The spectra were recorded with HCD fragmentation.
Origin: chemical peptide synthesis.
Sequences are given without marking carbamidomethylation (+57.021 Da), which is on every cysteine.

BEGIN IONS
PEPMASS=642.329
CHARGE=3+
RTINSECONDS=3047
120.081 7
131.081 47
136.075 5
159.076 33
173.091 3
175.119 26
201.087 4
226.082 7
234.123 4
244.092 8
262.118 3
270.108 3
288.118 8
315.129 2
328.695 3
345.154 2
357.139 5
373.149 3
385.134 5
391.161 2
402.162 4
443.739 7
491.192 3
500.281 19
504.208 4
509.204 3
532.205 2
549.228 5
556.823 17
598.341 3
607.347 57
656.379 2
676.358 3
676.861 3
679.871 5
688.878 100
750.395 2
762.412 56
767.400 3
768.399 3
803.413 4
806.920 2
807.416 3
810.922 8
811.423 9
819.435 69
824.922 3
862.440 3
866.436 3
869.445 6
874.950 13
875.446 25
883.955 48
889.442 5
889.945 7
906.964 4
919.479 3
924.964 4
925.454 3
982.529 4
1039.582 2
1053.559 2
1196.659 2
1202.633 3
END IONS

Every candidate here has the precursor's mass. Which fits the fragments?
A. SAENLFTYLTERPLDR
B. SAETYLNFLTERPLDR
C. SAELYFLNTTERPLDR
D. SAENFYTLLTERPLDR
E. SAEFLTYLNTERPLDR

Best fit: D

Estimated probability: 99%
Identified fragments: y1 175.119 | y4 500.281 | y5 656.379 | y5(2+) 328.695 | y7(2+) 443.739 | y9(2+) 556.823 | y10(2+) 607.347 | y11(2+) 688.878 | y12(2+) 762.412 | y13(2+) 819.435 | y14(2+) 883.955 | y15(2+) 919.479 | b2 159.076 | b3 288.118 | b4 402.162 | b5 549.228 | y6-NH3 768.399 | y7-NH3 869.445 | y8-NH3 982.529 | y10-NH3 1196.659 | y10-H2O(2+) 598.341 | y11-H2O(2+) 679.871 | y13-NH3(2+) 810.922 | y14-H2O(2+) 874.950 | y14-NH3(2+) 875.446 | b3-H2O 270.108 | b4-NH3 385.134 | b5-NH3 532.205 | a2 131.081 | internal-AE-CO 173.091 | internal-AE 201.087 | internal-EN-H2O 226.082 | internal-NF-CO 234.123 | internal-EN 244.092 | internal-NF 262.118 | internal-AEN 315.129 | internal-ENF-H2O 373.149 | internal-ENF 391.161 | Imm-F 120.081 | Imm-Y 136.075 | y13-NH3(2+) 13C 811.423